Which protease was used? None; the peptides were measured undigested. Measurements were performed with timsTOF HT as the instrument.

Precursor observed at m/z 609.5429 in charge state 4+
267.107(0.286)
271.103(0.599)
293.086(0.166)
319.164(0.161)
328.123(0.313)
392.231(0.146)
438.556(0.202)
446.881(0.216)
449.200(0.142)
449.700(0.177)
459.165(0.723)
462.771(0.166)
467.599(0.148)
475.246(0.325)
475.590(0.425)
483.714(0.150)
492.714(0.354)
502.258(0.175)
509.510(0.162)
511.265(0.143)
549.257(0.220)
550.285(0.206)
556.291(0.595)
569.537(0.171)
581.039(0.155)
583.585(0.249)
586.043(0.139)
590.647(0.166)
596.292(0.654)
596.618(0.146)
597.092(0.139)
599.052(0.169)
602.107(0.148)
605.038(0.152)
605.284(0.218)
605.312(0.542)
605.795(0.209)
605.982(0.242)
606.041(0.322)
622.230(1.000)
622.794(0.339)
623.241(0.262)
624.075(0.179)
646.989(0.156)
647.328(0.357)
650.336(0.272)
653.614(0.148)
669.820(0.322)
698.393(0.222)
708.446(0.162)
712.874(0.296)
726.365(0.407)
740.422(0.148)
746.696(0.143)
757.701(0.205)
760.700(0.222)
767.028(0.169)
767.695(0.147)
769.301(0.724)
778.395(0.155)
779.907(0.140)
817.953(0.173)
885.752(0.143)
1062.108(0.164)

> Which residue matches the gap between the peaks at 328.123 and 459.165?
The gap equals 131.042 and corresponds to methionine (M), which has a residue mass of 131.040.

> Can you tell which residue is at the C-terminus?
Aspartate [D].

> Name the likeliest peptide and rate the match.
HETETPRPKDFLSKFYMGHD, probability 0.99

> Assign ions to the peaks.
271.103,y2 +HD
328.123,y3 +G
459.165,y4 +M
622.230,y5 +Y
769.301,y6 +F
449.200,y7^2+ +K
492.714,y8^2+ +S
549.257,y9^2+ +L
622.794,y10^2+ +F
646.989,y16^3+
267.107,b2 +HE
596.292,b10^2+
669.820,b11^2+ +F
446.881,b11^3+
726.365,b12^2+ +L
556.291,b14^3+ +SK
605.312,b15^3+ +F
483.714,y8-H2O^2+
605.038,p-H2O^4+
605.284,p-NH3^4+
647.328,y16^3+ isotope

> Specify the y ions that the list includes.
y2, y3, y4, y5, y6, y7, y8, y9, y10 and y16.

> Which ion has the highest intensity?
Assignment for m/z 622.230: y5, i.e. the last 5 residues (YMGHD), charge 1+.

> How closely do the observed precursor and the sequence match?
Computed m/z 609.5417, giving +2.0 ppm error.